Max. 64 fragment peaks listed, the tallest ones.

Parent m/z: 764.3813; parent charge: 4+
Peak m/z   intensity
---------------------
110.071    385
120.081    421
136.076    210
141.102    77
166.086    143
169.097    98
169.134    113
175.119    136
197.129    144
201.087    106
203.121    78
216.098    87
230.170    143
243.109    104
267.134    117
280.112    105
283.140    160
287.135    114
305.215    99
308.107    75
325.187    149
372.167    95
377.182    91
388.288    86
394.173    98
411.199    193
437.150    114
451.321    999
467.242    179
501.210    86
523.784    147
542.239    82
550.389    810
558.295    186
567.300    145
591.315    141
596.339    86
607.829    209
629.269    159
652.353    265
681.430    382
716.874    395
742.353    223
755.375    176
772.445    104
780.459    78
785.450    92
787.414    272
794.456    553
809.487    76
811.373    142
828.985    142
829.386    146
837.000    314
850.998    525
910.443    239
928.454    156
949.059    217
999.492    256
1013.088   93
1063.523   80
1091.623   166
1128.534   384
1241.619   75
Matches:
1. AYHEQLSVAEITNAC(+57.02)FEPANQMVK(+304.21) (0.99)
Modified residues: carbamidomethylation on C15 and a TMTpro tag on K24 | Theoretical neutral mass: 3053.4911 Da | Precursor error: +1.6 ppm | Explained intensity: 56% | Bonds covered: 14 of 23 | Measured neutral mass: 3053.496 Da | Residues whose order the peaks leave open: A1-H3, T12-E17, P18-N20
Assigned peaks: 451.32 is y1 +K(+304.21) | 550.39 is y2 +V | 681.43 is y3 +M | 809.49 is y4 +Q | 1091.62 is y7 +PAN | 372.17 is b3 +AYH | 501.21 is b4 +E | 629.27 is b5 +Q | 742.35 is b6 +L | 829.39 is b7 +S | 928.45 is b8 +V | 999.49 is b9 +A | 1128.53 is b10 +E | 1241.62 is b11 +I | 811.37 is b7-H2O | 910.44 is b8-H2O | 755.38 is b14-H2O^2 | 141.10 is int. PA-CO | 169.10 is int. PA | 201.09 is int. AE | 216.10 is int. TN | 243.11 is int. NQ | 280.11 is int. C(+57.02)F-CO | 283.14 is int. PAN | 287.14 is int. TNA | 308.11 is int. C(+57.02)F | 411.20 is int. PANQ | 437.15 is int. C(+57.02)FE | 542.24 is int. PANQM | 110.07 is immonium H | 120.08 is immonium F | 136.08 is immonium Y | 305.22 is cleaved tag

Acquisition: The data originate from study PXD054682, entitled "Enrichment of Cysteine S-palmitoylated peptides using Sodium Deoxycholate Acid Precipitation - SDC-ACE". Species listed for the study: Acyrthosiphon pisum and Mus musculus. Recorded for this sample: material: tissue membrane protein fraction (pooled TMT mix of six tissues); tmt channels: kidney, heart, brain, liver, brown adipose tissue, white adipose tissue (2 replicates each), tissue mixture; extract: SDC-ACE enriched de-palmitoylated peptides; method: TMTpro labelling, high pH RP fractionation, Orbitrap Exploris 480, HCD; fraction: high pH fraction 04. Digestion was done with trypsin. Fragmentation was done with HCD.